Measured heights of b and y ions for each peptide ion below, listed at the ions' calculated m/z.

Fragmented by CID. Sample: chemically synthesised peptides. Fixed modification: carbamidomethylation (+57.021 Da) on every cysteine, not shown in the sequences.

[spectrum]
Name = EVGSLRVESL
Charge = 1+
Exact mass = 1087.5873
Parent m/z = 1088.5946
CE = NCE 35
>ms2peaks
	603.346;5.0 y5
	642.357;21.0 b6
	716.430;5.0 y6
	741.425;12.0 b7
	803.462;4.0 y7
	860.484;8.0 y8
	870.468;81.0 b8
	957.500;49.0 b9
	959.552;100.0 y9

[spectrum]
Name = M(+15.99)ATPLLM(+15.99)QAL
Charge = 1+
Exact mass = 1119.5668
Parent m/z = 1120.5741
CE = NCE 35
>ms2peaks
	478.233;5.0 y4
	530.264;1.0 b5
	591.317;10.0 y5
	643.348;8.0 b6
	790.384;13.0 b7
	801.454;100.0 y7
	902.502;23.0 y8
	918.442;19.0 b8
	989.479;60.0 b9

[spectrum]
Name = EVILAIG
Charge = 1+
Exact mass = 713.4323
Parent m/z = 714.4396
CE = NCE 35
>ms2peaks
	342.202;2.0 b3
	373.245;1.0 y4
	455.286;5.0 b4
	486.329;2.0 y5
	526.324;41.0 b5
	639.408;100.0 b6

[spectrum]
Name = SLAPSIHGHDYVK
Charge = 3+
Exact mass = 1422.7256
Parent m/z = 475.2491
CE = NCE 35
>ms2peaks
	201.123;13.0 b2
	272.160;5.0 b3
	409.245;6.0 y3
	576.793;54.0 y10²⁺
	612.312;100.0 y11²⁺
	668.854;1.0 y12²⁺

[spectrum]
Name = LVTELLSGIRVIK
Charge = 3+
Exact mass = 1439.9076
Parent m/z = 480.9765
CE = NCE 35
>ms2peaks
	213.160;11.0 b2
	314.207;1.0 b3
	386.756;3.0 y7²⁺
	443.250;6.0 b4
	499.840;6.0 y9²⁺
	556.334;1.0 b5
	564.361;6.0 y10²⁺
	591.366;1.0 b11²⁺
	614.885;100.0 y11²⁺
	669.418;4.0 b6

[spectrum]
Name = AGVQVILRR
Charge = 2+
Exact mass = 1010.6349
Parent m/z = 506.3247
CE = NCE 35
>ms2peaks
	175.119;79.2 y1
	228.134;54.2 b3
	279.198;4.2 y4²⁺
	328.732;10.4 y5²⁺
	331.220;12.5 y2
	356.193;27.1 b4
	392.761;41.7 y6²⁺
	419.269;10.4 b8²⁺
	442.295;52.1 y7²⁺
	444.304;25.0 y3
	455.261;37.5 b5
	470.806;33.3 y8²⁺
	557.388;39.6 y4
	568.345;22.9 b6
	656.457;25.0 y5
	681.429;12.5 b7
	784.515;8.3 y6
	837.531;100.0 b8
	883.584;4.2 y7